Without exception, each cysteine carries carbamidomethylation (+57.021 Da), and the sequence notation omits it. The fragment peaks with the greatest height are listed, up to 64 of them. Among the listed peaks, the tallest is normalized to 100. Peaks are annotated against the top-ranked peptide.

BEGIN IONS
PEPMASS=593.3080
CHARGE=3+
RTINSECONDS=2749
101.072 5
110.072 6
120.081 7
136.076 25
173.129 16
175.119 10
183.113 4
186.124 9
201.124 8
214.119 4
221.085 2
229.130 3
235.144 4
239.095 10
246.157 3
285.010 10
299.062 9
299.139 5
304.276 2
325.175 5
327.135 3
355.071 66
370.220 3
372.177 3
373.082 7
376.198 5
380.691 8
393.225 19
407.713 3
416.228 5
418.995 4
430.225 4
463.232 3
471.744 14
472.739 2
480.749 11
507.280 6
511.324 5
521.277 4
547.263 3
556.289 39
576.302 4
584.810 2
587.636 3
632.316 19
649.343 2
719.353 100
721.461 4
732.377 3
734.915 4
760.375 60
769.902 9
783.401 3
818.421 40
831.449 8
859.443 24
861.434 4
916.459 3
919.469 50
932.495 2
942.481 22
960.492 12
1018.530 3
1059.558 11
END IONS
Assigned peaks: 175.119 y1, 246.157 y2, 393.225 y3, 556.289 y4, 719.353 y5, 818.421 y6, 919.469 y7, 1018.530 y8, 214.119 b2, 370.220 b3, 632.316 b5, 760.375 b6, 380.691 b6++, 859.443 b7, 430.225 b7++, 960.492 b8, 480.749 b8++, 1059.558 b9, 229.130 y2-NH3, 376.198 y3-NH3, 372.177 b6-NH3++, 942.481 b8-H2O, 471.744 b8-H2O++, 521.277 b9-H2O++, 186.124 a2, 732.377 a6, 831.449 a7, 932.495 a8, 587.636 p-NH3+++, 173.129 int. VT-CO, 183.113 int. VT-H2O, 201.124 int. VT, 299.139 int. YY-CO, 327.135 int. YY, 547.263 int. RFDQ, 101.072 imm Q, 120.081 imm F, 136.076 imm Y
Peptide candidates: {"NVRFDQVTVYYFAR": 0.99}
Modified residues: none
Molecular formula: C83H120N22O22
Precursor error: +4.2 ppm
Intensity explained: 76%
Bond coverage: 11 of 13
From protein: Cysteine/serine-rich nuclear protein 2 (CSRNP2, Q9H175)
Stretches of unproven order: N1-V2, F4-D5

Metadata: The sample was obtained from Homo sapiens. Sample details: strain: U2OS; material: cells; method: Q Exactive HF; fraction: F6. Proteolytic enzyme: trypsin. The data were collected using HCD fragmentation.